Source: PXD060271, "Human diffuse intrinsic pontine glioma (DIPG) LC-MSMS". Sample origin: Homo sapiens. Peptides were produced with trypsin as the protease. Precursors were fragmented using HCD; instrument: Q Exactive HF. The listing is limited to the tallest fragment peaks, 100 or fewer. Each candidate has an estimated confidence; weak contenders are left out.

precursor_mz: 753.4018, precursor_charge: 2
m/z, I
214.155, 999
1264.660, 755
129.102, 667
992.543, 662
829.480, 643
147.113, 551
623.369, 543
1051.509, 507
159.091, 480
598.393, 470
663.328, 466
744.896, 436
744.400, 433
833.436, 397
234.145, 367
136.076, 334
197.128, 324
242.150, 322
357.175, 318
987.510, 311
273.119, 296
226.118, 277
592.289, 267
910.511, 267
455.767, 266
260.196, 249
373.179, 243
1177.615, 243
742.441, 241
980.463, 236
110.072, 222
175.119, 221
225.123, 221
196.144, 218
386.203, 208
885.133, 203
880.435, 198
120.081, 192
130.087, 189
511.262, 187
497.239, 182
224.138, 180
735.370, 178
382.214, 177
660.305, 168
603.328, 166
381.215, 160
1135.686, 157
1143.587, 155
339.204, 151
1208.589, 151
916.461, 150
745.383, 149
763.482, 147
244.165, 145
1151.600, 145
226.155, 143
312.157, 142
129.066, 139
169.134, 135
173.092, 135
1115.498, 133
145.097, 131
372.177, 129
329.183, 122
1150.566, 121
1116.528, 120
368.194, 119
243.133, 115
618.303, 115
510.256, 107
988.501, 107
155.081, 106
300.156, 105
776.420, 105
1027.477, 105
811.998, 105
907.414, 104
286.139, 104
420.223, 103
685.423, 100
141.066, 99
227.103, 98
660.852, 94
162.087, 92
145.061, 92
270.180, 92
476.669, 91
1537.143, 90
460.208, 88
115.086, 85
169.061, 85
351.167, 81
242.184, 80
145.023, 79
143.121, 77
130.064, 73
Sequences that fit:
1) QISGQYSGSPQLLK (0.99)
PTMs: none | Formula: C66H108N18O22 | Backbone bonds with an ion: 10 of 13 | Protein: Dedicator of cytokinesis protein 7 (DOCK7, Q96N67) | Protein positions: 22-35 | Observed mass: 1504.789 Da | Order not fixed by the main ion series: Q1-I2, P10-L12
Interpreted peaks: 129.102 [y1-18], 130.087 [y1-17], 136.076 [imm. Y], 147.113 [y1], 214.155 [a2], 224.138 [b2-18], 225.123 [b2-17], 242.150 [b2], 242.184 [y2-18], 260.196 [y2], 273.119 [internal-SGQ], 312.157 [b3-17], 329.183 [b3], 339.204 [internal-PQL], 368.194 [b4-18], 386.203 [b4], 497.239 [b5-17], 598.393 [y5], 660.305 [b6-17], 685.423 [y6], 742.441 [y7], 744.400 [precursor-18^2+], 744.896 [precursor-17^2+], 829.480 [y8], 992.543 [y9], 1115.498 [b11-18], 1177.615 [y11], 1264.660 [y12]